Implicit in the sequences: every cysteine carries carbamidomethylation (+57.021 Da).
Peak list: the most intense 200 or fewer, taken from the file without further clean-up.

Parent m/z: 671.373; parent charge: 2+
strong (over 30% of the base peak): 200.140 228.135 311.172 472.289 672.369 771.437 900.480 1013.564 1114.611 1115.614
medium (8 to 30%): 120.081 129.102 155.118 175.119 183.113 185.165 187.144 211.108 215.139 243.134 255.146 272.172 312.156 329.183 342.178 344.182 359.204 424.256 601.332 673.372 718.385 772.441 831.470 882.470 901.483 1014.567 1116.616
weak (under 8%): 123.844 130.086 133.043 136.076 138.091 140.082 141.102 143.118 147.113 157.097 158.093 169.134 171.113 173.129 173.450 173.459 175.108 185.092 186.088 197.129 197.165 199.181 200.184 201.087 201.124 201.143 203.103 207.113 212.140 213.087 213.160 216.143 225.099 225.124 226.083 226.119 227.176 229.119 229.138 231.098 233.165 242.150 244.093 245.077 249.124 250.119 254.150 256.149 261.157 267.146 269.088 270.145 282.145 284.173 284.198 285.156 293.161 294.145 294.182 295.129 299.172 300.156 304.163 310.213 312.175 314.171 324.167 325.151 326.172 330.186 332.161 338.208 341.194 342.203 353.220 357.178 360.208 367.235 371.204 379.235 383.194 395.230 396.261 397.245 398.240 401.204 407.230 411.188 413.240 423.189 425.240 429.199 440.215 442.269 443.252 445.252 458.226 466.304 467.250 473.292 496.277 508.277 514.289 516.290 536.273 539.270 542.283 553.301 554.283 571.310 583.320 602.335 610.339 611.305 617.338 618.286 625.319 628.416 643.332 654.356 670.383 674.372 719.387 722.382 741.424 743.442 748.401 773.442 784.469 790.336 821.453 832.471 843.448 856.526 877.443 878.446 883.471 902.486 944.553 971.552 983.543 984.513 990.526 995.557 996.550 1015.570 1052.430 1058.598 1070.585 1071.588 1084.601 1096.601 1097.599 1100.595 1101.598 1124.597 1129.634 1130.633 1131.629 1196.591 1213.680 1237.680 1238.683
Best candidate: NLTLEVAEISPR
Certainty: 0.99
Modified residues: none; Calculated monoisotopic mass: 1340.7300 Da; Backbone bonds with an ion: 9 of 11; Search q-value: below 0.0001; From protein: Formimidoylglutamase (hutG, Q8RFN0); Protein positions: 279-290; Order not shown by the fragments: N1-L2, V6-A7
Marked peaks:
m/z 143.12: internal VA-CO
m/z 157.10: internal SP-CO
m/z 158.09: y1-NH3
m/z 171.11: internal VA
m/z 173.13: internal IS-CO
m/z 175.12: y1
m/z 183.11: internal IS-H2O
m/z 185.09: internal SP
m/z 187.14: internal LT-CO
m/z 197.13: internal LT-H2O
m/z 200.14: a2
m/z 201.09: internal AE
m/z 201.12: internal IS
m/z 211.11: b2-NH3
m/z 215.14: internal LT
m/z 216.14: internal LT 13C
m/z 225.12: internal LE-H2O
m/z 228.14: b2
m/z 229.12: internal EV
m/z 229.14: b2 13C
m/z 243.13: internal LE
m/z 255.15: y2-NH3
m/z 256.15: y2-NH3 13C
m/z 272.17: y2
m/z 282.15: internal EVA-H2O
m/z 300.16: internal EVA
m/z 311.17: b3-H2O
m/z 312.16: b3-NH3
m/z 312.18: b3-H2O 13C
m/z 314.17: internal AEI
m/z 326.17: internal TLE-H2O
m/z 329.18: b3
m/z 330.19: b3 13C
m/z 341.19: y3-H2O
m/z 342.18: y3-NH3
m/z 342.20: internal LEV
m/z 344.18: internal TLE
m/z 359.20: y3
m/z 360.21: y3 13C
m/z 401.20: internal AEIS
m/z 413.24: internal LEVA
m/z 424.26: b4-H2O
m/z 425.24: b4-NH3
m/z 429.20: internal EVAE
m/z 442.27: b4
m/z 443.25: internal TLEV
m/z 472.29: y4
m/z 473.29: y4 13C
m/z 553.30: b5-H2O
m/z 554.28: b5-NH3
m/z 571.31: b5
m/z 583.32: y5-H2O
m/z 601.33: y5
m/z 602.34: y5 13C
m/z 654.36: y6-H2O
m/z 771.44: y7
m/z 772.44: y7 13C
m/z 773.44: y7 13C2
m/z 882.47: y8-H2O
m/z 883.47: y8-H2O 13C
m/z 900.48: y8
m/z 901.48: y8 13C
m/z 902.49: y8 13C2
m/z 983.54: b9
m/z 995.56: y9-H2O
m/z 1013.56: y9
m/z 1014.57: y9 13C
m/z 1015.57: y9 13C2
m/z 1070.59: b10
m/z 1071.59: b10 13C
m/z 1096.60: y10-H2O
m/z 1097.60: y10-H2O 13C
m/z 1114.61: y10
m/z 1115.61: y10 13C
m/z 1116.62: y10 13C2

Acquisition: This sample is of Fusobacterium nucleatum subsp. nucleatum ATCC 23726 origin. Recorded for this sample: strain: ATCC 23726; material: cells; genome: NZ_CP028109.1. The digest was prepared with trypsin. MS/MS on Orbitrap Fusion, fragmentation by HCD.